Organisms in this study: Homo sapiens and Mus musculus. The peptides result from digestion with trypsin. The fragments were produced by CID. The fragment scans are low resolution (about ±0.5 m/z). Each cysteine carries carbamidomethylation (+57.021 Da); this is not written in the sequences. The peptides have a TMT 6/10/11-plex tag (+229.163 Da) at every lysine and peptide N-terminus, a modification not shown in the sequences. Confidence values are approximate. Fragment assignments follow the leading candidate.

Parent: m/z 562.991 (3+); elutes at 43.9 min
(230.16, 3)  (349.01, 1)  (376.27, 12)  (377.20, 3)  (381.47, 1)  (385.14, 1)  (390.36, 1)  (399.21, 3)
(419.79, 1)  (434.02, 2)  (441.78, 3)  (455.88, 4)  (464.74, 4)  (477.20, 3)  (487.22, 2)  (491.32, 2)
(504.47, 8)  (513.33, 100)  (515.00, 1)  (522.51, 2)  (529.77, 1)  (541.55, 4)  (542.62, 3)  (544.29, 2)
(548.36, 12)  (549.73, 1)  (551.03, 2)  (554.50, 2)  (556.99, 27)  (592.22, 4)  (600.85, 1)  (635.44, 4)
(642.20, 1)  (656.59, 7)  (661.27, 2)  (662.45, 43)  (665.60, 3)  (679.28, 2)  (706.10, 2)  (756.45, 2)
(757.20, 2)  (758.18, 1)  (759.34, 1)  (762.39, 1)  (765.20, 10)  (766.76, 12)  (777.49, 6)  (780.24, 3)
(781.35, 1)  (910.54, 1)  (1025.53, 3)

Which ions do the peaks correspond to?
y(1) = 376.27, y(1) 13C = 377.20, b(4)^2 = 399.21, b(5)^2 = 455.88, b(6)^2 = 513.33, p-18^3 = 556.99, b(8)^2 = 592.22, b(9)^2 = 656.59, y(4) = 662.45, y(5) = 777.49, b(5) = 910.54, b(6) = 1025.53

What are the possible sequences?
RFYTIDTGQK, probability 99%

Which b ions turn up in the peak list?
b4, b5, b6, b8 and b9.

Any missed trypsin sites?
1 found, after R1.

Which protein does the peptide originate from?
Oxidation resistance protein 1 (OXR1, Q8N573, Homo sapiens), residues 70 to 79 (not unique: other genes encoding it, 1).

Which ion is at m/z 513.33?
The peak at m/z 513.33 is the ion b(6)^2, which here means the first 6 residues (RFYTID), charge 2+.